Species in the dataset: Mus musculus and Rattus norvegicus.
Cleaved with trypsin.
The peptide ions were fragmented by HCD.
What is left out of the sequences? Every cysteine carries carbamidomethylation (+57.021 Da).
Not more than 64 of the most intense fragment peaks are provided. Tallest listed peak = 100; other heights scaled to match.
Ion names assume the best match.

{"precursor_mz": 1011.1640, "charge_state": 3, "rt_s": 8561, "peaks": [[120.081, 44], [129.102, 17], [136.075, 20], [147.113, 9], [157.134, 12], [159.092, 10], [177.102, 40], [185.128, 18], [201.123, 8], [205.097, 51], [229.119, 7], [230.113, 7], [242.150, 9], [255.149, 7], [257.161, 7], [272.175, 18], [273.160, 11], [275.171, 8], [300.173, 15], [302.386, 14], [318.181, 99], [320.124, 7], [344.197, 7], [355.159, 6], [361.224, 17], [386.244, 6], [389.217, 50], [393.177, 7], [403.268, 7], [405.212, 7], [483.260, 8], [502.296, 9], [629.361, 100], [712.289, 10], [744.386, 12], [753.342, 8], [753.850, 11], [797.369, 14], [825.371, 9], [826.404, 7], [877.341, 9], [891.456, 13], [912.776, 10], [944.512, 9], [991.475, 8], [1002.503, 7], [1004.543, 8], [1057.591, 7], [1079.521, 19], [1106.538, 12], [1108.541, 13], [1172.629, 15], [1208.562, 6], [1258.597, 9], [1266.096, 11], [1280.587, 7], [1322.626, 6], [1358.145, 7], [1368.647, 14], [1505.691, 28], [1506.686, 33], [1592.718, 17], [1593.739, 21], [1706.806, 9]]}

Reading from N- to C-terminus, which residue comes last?
It is lysine (K).

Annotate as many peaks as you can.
[(147.113, "y1 +K"), (403.268, "y3 +QK"), (629.361, "y5 +PE"), (744.386, "y6 +D"), (891.456, "y7 +F"), (1004.543, "y8 +I"), (1505.691, "y12"), (753.342, "y12^2+"), (1592.718, "y13 +S"), (991.475, "y16^2+ +YLL"), (205.097, "b2 +GF"), (318.181, "b3 +L"), (389.217, "b4 +A"), (502.296, "b5 +I"), (129.102, "y1-H2O"), (386.244, "y3-NH3"), (300.173, "b3-H2O"), (177.102, "a2"), (361.224, "a4"), (157.134, "int LA-CO"), (185.128, "int LA"), (201.123, "int LS"), (229.119, "int ID"), (230.113, "int TQ"), (257.161, "int QK"), (320.124, "int DGF"), (355.159, "int PEQ"), (393.177, "int TQY"), (405.212, "int QYL"), (483.260, "int PEQK"), (120.081, "F immonium"), (136.075, "Y immonium"), (753.850, "y12^2+ 13C"), (1506.686, "y12 13C"), (1593.739, "y13 13C")]

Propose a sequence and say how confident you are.
  GFLAIDGFTQYLLSPECDIFDPEQKK (prob. 99%)

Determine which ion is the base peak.
The ion y5 gives the peak at m/z 629.361; it corresponds to the last 5 residues (PEQKK), charge 1+.

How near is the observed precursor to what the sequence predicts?
With a calculated m/z of 1011.1634, the error comes to +0.6 ppm.